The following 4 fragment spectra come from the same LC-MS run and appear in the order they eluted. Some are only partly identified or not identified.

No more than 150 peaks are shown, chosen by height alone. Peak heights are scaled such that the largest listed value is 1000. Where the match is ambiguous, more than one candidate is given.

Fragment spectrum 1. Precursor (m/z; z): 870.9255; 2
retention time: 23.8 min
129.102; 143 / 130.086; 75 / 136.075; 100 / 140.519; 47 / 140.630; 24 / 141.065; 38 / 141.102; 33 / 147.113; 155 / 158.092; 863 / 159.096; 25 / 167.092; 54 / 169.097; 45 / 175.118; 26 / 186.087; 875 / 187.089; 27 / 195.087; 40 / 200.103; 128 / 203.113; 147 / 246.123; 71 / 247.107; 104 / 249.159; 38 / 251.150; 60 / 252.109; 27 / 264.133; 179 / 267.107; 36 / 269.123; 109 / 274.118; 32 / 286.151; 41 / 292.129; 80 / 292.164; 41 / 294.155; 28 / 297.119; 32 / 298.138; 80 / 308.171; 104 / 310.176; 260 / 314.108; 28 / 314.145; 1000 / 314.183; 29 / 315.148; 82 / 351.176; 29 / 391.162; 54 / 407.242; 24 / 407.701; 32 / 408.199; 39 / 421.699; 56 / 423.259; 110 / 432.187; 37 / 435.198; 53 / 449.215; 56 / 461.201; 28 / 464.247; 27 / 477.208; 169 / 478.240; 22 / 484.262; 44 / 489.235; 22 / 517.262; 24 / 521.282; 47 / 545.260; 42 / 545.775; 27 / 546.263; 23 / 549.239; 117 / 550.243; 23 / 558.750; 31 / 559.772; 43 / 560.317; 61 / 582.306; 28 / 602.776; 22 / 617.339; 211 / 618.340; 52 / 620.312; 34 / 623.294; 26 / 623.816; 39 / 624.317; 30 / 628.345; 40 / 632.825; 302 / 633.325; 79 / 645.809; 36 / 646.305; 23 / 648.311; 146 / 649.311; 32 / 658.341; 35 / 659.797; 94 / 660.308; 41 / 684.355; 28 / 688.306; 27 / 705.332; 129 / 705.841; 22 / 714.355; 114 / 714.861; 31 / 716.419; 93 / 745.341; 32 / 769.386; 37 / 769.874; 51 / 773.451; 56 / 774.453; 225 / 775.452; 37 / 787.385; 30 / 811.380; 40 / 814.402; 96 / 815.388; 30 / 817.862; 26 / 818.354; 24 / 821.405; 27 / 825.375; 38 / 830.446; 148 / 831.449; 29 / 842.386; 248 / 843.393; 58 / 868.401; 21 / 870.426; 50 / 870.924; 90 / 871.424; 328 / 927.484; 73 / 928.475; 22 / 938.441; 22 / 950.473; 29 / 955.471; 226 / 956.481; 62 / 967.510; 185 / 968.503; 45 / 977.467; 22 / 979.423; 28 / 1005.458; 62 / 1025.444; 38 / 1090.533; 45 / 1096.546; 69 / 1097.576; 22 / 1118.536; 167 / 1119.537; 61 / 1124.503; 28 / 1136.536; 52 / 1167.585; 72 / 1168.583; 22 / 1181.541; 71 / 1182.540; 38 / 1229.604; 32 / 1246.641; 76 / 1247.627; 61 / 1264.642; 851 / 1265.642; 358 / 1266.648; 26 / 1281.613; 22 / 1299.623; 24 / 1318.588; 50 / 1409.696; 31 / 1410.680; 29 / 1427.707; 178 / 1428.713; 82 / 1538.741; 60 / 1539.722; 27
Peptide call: [+57.0215]-GAQYPAEHNVGHLYK [favoured]
Observed mass: 1739.836 Da
Peak identities:
b_3	314.145
b_2	186.087
a_2	158.092
y_11	1264.642
y_11 13C	1265.642
y_11^2	632.825
y_2	310.176
y_5	617.339
y_8	967.510
internal-QY-CO	264.133
y_12	1427.707
b_4	477.208
y_1	147.113
y_7	830.446
internal-PAEHNV	648.311
y_1-H2O	129.102
internal-AQ	200.103
internal-PAEHN	549.239
y_12^2	714.355
y_3	423.259
internal-GHL	308.171
Imm-Y	136.075
b_12^2	659.797
precursor^2	870.924
b_3 13C	315.148
y_12 13C	1428.713
internal-QY	292.129
internal-PAE	298.138
y_11^2 13C	633.325
y_11-H2O	1246.641
y_1-NH3	130.086
y_10	1167.585
b_11	1181.541
y_9	1096.546
y_4	560.317
internal-HL	251.150
y_13-NH3	1538.741
a_4	449.215
internal-GH-CO	167.092
internal-PAEH	435.198
y_5 13C	618.340
y_13-NH3^2	769.874
b_12	1318.588
internal-PA	169.097
y_8^2	484.262
a_3	286.151
y_2-H2O	292.164
internal-GH	195.087
internal-HNVG	408.199
y_11-H2O^2	623.816
b_11 13C	1182.540
b_9	1025.444
y_13-H2O^2	769.386
internal-EH	267.107
internal-PA-CO	141.102
internal-PAEHNV 13C	649.311
b_3-NH3	297.119
y_12-H2O	1409.696
y_12^2 13C	714.861
y_11-H2O^2 13C	624.317
y_12-NH3	1410.680
internal-HNV	351.176
y_7 13C	831.449
y_8-NH3	950.473
b_10	1124.503
internal-YPAE	461.201
internal-VGH	294.155
b_2 13C	187.089
internal-HN	252.109
y_11 13C2	1266.648
a_2 13C	159.096
internal-VGHL	407.242
internal-PAEHN 13C	550.243
y_10 13C	1168.583

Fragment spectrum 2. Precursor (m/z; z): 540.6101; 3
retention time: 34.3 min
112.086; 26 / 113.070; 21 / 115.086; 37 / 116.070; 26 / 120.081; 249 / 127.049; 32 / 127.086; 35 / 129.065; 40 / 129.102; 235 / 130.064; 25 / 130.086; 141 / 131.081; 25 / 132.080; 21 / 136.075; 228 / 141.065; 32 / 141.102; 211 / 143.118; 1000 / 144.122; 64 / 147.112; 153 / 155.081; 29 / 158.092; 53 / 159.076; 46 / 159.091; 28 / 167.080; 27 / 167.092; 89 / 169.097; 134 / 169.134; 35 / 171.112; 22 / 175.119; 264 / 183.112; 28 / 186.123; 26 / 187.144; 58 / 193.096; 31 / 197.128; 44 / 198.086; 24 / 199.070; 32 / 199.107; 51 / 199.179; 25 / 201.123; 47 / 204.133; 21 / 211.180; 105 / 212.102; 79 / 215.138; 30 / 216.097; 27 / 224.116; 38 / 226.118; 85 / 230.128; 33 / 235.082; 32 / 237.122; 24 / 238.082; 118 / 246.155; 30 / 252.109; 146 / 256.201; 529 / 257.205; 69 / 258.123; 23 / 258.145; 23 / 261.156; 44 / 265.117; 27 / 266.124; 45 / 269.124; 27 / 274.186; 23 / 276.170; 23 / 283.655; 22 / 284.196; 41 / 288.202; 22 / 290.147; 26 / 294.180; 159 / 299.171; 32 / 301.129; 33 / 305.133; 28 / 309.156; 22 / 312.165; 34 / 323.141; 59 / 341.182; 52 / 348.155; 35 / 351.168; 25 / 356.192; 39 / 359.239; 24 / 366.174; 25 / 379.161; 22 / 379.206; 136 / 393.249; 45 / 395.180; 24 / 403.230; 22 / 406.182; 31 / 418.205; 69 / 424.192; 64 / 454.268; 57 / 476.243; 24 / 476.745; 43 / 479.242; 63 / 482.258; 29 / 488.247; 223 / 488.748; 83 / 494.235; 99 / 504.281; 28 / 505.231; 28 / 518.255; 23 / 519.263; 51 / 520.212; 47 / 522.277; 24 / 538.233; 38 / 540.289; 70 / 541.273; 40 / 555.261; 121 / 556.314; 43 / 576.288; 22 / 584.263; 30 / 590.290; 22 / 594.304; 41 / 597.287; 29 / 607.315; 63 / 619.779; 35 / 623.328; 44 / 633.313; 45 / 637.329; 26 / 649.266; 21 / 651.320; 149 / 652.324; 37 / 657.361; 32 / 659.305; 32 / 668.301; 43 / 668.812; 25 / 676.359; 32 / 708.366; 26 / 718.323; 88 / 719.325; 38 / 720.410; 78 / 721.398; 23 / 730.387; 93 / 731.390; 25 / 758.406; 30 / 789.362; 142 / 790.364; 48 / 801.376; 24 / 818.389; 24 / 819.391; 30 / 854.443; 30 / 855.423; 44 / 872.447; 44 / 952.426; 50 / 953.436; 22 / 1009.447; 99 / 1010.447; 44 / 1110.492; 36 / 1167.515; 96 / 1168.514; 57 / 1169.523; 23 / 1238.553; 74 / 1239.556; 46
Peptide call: [+57.0215]-GHATLGGPNTTYVFK [uncertain]; or GH[+57.0215]ATLGGPNTTYVFK [outside chance]
Observed mass: 1618.808 Da
Peak identities, taking the likeliest candidate:
Imm-F	120.081
y_1-H2O	129.102
Imm-Y	136.075
y_2	294.180
y_1	147.112
b_7	651.320
b_2	252.109
y_1-NH3	130.086
internal-GGP	212.102
b_4	424.192
b_3	323.141
b_5-H2O	519.263
y_3	393.249
b_7-H2O	633.313
a_7	623.328
y_7-NH3	855.423
y_3^2	197.128
y_7	872.447
y_4	556.314
y_8-NH3^2	476.745
b_6	594.304
a_2	224.116
b_7 13C	652.324
y_5	657.361
b_4-H2O	406.182
y_6	758.406
y_7-H2O	854.443
b_3-H2O	305.133
internal-GPN	269.124
y_2-H2O	276.170
b_6-H2O	576.288

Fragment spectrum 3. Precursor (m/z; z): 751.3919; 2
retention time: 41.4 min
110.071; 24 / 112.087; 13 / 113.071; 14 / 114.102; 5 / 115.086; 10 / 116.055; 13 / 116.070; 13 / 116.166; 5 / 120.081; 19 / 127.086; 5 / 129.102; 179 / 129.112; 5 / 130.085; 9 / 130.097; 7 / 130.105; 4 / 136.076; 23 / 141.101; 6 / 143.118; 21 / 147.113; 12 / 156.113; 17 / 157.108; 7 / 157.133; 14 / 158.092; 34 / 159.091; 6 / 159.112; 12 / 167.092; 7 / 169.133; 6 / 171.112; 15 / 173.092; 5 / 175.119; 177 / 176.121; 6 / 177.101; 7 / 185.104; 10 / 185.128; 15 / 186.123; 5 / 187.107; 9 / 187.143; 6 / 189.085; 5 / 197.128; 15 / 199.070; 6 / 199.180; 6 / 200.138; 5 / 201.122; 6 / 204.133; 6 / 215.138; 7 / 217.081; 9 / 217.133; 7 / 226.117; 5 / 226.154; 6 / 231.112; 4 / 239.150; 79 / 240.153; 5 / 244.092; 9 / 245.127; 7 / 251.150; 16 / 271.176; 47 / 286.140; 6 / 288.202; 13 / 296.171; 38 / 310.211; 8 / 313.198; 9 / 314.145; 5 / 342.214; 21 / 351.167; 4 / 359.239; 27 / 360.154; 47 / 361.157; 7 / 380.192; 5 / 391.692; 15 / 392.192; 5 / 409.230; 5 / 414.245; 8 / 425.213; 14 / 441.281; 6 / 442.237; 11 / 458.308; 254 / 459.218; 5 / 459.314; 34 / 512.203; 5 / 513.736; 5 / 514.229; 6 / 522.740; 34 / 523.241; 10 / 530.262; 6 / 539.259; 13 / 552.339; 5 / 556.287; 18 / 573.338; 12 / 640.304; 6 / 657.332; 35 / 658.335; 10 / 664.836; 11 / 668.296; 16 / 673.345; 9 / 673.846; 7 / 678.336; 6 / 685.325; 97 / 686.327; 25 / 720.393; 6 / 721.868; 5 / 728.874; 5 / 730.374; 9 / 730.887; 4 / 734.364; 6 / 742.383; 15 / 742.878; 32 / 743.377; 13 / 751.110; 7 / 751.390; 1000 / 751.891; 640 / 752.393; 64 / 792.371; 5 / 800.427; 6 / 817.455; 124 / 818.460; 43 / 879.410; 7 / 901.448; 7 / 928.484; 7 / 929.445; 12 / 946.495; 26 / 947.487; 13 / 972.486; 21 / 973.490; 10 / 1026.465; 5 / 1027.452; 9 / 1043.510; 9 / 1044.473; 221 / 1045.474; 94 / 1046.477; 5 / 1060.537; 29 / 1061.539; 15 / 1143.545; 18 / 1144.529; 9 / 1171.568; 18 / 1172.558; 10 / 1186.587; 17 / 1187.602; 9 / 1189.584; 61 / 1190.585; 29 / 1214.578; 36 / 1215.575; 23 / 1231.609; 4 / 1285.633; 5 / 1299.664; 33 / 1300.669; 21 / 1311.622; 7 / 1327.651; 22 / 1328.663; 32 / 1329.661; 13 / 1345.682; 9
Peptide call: [+57.0215]-VRENEPFDVALR [probable]
Observed mass: 1500.769 Da
Peak identities:
precursor^2	751.390
precursor^2 13C	751.891
y_4	458.308
b_8	1044.473
a_1	129.102
y_1	175.119
y_7	817.455
b_5	685.325
b_8 13C	1045.474
precursor^2 13C2	752.393
y_10	1189.584
y_2-NH3	271.176
internal-PFD	360.154
y_7 13C	818.460
b_2-NH3	296.171
b_10	1214.578
a_5	657.332
b_8^2	522.740
y_1-NH3	158.092
y_4 13C	459.314
a_11	1299.664
precursor-NH3^2	742.878
y_11-NH3	1328.663
y_9	1060.537
y_10 13C	1190.585
y_3	359.239
y_8	946.495
b_5 13C	686.327
b_10 13C	1215.575
b_11	1327.651
a_11 13C	1300.669
internal-VA-CO	143.118
y_3-NH3	342.214
Imm-F	120.081
b_9	1143.545
b_4	556.287
y_10-H2O	1171.568
a_10	1186.587
b_5-NH3	668.296
internal-VA	171.112
y_9 13C	1061.539
precursor-H2O^2	742.383
b_6^2	391.692
internal-AL	185.128
internal-AL-CO	157.133
b_3-NH3	425.213
b_4-NH3	539.259
y_2	288.202
Imm-R-NH3	112.087
precursor-NH3^2 13C	743.377
y_11-NH3 13C	1329.661
b_7	929.445
y_5	573.338
b_3	442.237
y_11-NH3^2	664.836
b_8^2 13C	523.241
a_5 13C	658.335
b_2	313.198
y_9-NH3	1043.510
internal-EN	244.092
y_11	1345.682
b_8-NH3	1027.452
y_11^2	673.345
a_3	414.245
y_11^2 13C	673.846
y_1-H2O	157.108
a_7	901.448
internal-PF-CO	217.133
internal-PF	245.127
internal-PFD 13C	361.157
y_8-H2O	928.484
internal-DVA	286.140
y_4-NH3	441.281
y_1 13C	176.121
y_7-NH3	800.427
internal-PFDVA	530.262
b_8-NH3^2	514.229
y_7^2	409.230
Imm-R	129.112
b_6^2 13C	392.192
b_8-H2O^2	513.736
b_8 13C2	1046.477
b_8-H2O	1026.465

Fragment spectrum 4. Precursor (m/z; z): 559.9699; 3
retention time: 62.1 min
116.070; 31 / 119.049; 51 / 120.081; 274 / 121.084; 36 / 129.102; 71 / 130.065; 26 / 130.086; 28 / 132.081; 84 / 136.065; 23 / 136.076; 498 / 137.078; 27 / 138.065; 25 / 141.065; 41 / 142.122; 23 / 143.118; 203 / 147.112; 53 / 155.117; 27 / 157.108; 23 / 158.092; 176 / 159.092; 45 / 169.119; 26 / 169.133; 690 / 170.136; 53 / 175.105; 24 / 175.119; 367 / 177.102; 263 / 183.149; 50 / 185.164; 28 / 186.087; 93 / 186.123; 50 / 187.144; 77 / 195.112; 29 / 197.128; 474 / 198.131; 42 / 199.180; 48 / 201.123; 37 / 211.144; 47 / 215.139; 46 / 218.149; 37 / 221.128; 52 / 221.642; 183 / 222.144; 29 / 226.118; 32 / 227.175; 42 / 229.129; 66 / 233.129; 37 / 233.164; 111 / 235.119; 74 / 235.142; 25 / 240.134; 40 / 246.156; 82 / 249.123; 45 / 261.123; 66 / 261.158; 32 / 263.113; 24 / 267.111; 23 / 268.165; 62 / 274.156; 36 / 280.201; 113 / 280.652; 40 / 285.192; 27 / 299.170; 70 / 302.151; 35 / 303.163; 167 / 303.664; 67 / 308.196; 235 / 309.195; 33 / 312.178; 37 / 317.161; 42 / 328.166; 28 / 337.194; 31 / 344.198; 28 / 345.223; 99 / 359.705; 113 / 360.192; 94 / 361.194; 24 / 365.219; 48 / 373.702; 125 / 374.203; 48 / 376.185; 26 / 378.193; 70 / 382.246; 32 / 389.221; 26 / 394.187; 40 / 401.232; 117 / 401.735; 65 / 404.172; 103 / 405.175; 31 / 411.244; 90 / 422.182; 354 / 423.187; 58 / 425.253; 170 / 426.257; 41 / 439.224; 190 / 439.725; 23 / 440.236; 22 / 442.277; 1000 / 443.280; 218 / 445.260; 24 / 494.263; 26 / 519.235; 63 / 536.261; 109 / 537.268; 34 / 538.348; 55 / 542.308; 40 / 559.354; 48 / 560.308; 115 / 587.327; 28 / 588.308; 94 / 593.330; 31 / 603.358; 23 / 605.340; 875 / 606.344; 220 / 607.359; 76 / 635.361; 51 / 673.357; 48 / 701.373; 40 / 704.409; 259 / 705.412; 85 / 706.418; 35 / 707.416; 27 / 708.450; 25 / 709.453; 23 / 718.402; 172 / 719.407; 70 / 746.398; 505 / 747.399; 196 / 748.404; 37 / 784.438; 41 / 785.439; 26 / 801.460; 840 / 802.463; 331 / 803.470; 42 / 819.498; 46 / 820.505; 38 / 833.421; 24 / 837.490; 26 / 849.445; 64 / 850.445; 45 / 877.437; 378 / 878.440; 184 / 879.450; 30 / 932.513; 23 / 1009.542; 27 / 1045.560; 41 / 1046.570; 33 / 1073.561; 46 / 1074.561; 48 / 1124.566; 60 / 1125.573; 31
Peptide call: [+57.0215]-FPHPPLMPVYPVAR [uncertain]; or FPH[+57.0215]PPLMPVYPVAR [outside chance]
Observed mass: 1676.888 Da
Peak identities, taking the likeliest candidate:
y_4	442.277
y_5	605.340
y_7	801.460
internal-PV-CO	169.133
b_6	746.398
Imm-Y	136.076
internal-PV	197.128
b_7	877.437
y_1	175.119
y_7 13C	802.463
Imm-F	120.081
a_1	177.102
y_6	704.409
internal-PPL	308.196
y_5 13C	606.344
y_4 13C	443.280
b_6 13C	747.399
b_7^2	439.224
b_7 13C	878.440
y_4^2	221.642
y_1-NH3	158.092
a_6	718.402
y_4-NH3	425.253
b_6^2	373.702
y_7^2	401.232
b_4	536.261
y_3	345.223
internal-PVY	360.192
y_5-NH3	588.308
y_6 13C	705.412
y_2	246.156
internal-PH	235.119
a_6 13C	719.407
internal-YP	261.123
y_2-NH3	229.129
y_7^2 13C	401.735
a_7	849.445
internal-PVA	268.165
internal-PV-CO 13C	170.136
internal-PPLMPV	635.361
internal-PL-CO	183.149
b_6^2 13C	374.203
b_9 13C	1074.561
internal-PL	211.144
b_9	1073.561
a_7 13C	850.445
y_7 13C2	803.470
internal-PV 13C	198.131
b_5^2	317.161
a_9	1045.560
y_7-NH3	784.438
y_4-NH3 13C	426.257
internal-PLMPVY	701.373
internal-PHPPL	542.308
internal-YP-CO	233.129
b_6 13C2	748.404
Imm-F 13C	121.084
a_2	274.156
y_6 13C2	706.418
b_2	302.151
b_4 13C	537.268
a_9 13C	1046.570
b_7 13C2	879.450
y_4^2 13C	222.144
internal-PP	195.112
y_6-NH3^2	344.198
internal-MPV	328.166
Imm-Y 13C	137.078
y_6 13C3	707.416
y_7-NH3 13C	785.439
internal-PVY 13C	361.194
y_1-H2O	157.108
b_7^2 13C	439.725

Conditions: Taxonomy: Escherichia coli. Proteins were digested with trypsin. Setup: Q Exactive, HCD.